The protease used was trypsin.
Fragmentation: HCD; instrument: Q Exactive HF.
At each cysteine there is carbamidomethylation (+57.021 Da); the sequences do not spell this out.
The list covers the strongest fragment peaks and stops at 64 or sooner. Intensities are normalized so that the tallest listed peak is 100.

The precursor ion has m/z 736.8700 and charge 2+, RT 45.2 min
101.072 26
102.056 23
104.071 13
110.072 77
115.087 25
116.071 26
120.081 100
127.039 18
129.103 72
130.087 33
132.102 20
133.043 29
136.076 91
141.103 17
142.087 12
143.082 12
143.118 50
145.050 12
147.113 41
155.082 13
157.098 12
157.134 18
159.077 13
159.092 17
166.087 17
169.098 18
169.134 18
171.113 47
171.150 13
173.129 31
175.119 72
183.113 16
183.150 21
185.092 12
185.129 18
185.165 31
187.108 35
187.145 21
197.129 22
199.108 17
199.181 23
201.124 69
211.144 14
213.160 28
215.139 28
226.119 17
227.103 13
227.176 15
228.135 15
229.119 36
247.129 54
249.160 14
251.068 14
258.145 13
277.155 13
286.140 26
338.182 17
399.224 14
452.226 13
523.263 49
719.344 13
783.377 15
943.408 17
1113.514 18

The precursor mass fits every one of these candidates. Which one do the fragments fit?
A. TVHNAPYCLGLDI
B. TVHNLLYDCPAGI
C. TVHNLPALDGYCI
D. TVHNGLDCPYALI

The answer is A, TVHNAPYCLGLDI. b and y ions matched to peaks: 9 for A, 4 for B, 4 for C and 4 for D.

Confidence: 99%
Interpreted peaks:
H immonium 110.07
y1 132.10
C(cam) immonium 133.04
Y immonium 136.08
a2 173.13
b2-H2O 183.11
b2 201.12
y2-H2O 229.12
y2 247.13
internal GLD 286.14
b3 338.18
y4-H2O 399.22
b4 452.23
b5 523.26
b7 783.38
b8 943.41
b10 1113.51